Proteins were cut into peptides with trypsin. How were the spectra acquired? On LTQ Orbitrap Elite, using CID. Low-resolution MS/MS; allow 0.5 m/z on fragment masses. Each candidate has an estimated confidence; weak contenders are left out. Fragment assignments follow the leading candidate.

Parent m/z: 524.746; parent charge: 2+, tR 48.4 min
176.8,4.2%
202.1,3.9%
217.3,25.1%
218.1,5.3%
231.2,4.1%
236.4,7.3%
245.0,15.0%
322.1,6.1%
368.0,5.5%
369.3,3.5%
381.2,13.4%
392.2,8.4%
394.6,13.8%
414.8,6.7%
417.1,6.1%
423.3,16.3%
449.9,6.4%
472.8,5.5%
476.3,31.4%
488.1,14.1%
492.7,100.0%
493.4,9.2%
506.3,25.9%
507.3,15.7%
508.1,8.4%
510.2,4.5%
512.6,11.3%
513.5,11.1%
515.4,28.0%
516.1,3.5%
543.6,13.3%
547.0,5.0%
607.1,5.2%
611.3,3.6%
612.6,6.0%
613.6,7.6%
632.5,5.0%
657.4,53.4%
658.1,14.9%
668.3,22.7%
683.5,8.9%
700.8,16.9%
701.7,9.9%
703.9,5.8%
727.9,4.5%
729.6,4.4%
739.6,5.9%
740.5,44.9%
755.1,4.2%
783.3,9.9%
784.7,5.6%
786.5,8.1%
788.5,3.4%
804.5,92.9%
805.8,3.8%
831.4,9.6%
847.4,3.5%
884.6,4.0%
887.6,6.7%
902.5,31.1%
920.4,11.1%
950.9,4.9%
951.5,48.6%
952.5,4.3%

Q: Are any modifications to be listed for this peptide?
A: Yes. To be listed: oxidation on M3.

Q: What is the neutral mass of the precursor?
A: Mass (neutral) 1047.477 Da, computed as (m/z − 1.00728) × 2.

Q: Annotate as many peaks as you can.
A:
y3: 381.2
y5: 657.4
y6: 804.5
y7: 951.5
y7²⁺: 476.3
b2: 245.0
b3: 392.2
b5: 668.3
b6: 831.4
b7: 902.5
y4-NH3: 493.4
y6-H2O: 786.5
b7-H2O: 884.6
a2: 217.3
y7 13C: 952.5

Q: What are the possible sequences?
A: PFM(+15.99)FEYAK [confident, 99%]

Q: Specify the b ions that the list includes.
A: b2, b3, b5, b6 and b7.

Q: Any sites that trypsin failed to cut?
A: No site was missed.

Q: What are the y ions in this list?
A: y3, y5, y6 and y7.

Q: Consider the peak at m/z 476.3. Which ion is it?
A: The peak at m/z 476.3 is y7²⁺: the last 7 residues (FMFEYAK), charge 2+.